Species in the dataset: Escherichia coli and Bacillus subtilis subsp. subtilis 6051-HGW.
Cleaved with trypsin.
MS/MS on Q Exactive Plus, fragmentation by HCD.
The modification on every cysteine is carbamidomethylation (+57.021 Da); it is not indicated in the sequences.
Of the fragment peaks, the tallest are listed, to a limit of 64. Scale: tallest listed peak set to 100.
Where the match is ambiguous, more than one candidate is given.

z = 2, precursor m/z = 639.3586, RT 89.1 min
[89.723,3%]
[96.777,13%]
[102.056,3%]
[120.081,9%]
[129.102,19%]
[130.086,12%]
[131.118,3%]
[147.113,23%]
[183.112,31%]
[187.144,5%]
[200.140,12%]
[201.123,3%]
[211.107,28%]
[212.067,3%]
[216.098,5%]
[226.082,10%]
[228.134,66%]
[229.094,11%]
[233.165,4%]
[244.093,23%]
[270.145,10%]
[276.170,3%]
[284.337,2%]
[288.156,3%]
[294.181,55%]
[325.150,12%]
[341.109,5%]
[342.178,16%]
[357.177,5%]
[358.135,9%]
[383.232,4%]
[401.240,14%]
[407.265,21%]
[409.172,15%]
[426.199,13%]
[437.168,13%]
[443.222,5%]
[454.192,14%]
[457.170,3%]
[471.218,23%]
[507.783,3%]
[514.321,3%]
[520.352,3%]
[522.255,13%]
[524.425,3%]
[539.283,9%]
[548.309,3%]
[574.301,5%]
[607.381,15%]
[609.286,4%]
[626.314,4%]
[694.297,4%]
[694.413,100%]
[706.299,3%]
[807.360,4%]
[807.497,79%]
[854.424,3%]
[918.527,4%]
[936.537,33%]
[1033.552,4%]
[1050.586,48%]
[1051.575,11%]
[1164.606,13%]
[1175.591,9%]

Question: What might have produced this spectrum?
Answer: LNNEISSLIFK
Posterior probability: 0.99

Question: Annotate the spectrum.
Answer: {"147.113": "y1+ +K", "294.181": "y2+ +F", "407.265": "y3+ +I", "520.352": "y4+ +L", "607.381": "y5+ +S", "694.413": "y6+ +S", "807.497": "y7+ +I", "936.537": "y8+ +E", "1050.586": "y9+ +N", "228.134": "b2+ +LN", "342.178": "b3+ +N", "471.218": "b4+ +E", "129.102": "y1-H2O+", "130.086": "y1-NH3+", "276.170": "y2-H2O+", "918.527": "y8-H2O+", "1033.552": "y9-NH3+", "574.301": "y10-NH3++", "211.107": "b2-NH3+", "325.150": "b3-NH3+", "454.192": "b4-NH3+", "854.424": "b8-NH3+", "200.140": "a2+", "443.222": "a4+", "183.112": "internal IS-H2O", "201.123": "internal IS", "216.098": "internal NE-CO", "226.082": "internal NE-H2O", "229.094": "internal NN", "244.093": "internal NE", "270.145": "internal ISS-H2O", "288.156": "internal ISS", "357.177": "internal NEI", "358.135": "internal NNE", "401.240": "internal ISSL", "102.056": "immonium E", "120.081": "immonium F"}

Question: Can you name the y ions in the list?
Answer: y1, y2, y3, y4, y5, y6, y7, y8 and y9.

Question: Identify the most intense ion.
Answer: m/z 694.413 is assigned as y6+, that is, the last 6 residues (SSLIFK), charge 1+.

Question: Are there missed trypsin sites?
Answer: There are none.

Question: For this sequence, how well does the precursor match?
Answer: The calculated m/z comes out at 639.3586, for an error of 0.0 ppm.